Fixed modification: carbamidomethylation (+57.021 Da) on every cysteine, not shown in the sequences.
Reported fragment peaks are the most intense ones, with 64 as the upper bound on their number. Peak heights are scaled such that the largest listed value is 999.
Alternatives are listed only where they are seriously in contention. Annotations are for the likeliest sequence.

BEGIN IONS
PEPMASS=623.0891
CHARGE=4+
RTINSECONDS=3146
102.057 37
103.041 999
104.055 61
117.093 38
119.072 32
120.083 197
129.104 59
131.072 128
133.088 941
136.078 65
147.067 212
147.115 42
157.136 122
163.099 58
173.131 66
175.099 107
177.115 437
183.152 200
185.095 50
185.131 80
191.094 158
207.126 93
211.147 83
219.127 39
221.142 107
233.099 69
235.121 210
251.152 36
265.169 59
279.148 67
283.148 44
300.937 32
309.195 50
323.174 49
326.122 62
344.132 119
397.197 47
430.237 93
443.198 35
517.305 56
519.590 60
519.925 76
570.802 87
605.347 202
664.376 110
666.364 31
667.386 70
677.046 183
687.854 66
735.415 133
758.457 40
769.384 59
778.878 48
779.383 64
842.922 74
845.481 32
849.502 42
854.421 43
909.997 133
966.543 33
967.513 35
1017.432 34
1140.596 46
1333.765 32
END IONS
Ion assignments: {"147.115": "y1 +K", "430.237": "y4 +PGE", "758.457": "y7 +SIK", "1333.765": "y12", "667.386": "y12^2+", "845.481": "y15^2+ +EVQ", "909.997": "y16^2+ +E", "966.543": "y17^2+ +I", "677.046": "y18^3+ +P", "129.104": "y1-H2O", "344.132": "b3-H2O", "443.198": "b4-H2O", "102.057": "a1", "233.099": "a2", "104.055": "imm M"}
Assignment: EMTVPIEEVQPHDLLSIKPGEK
Assignment confidence: fairly confident
Next best: -
Modifications: none
Theoretical neutral mass: 2488.2883 Da
Share of listed intensity explained: 14%
Bond coverage: 8 of 21
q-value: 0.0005

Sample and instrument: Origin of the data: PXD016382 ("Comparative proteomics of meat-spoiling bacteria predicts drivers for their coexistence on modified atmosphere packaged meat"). Sample details: material: bacterial cells; medium: meat simulation medium; time: exponential growth phase. Digest: trypsin. The peptide ions were fragmented by HCD; the mass spectrometer was Q Exactive HF-X.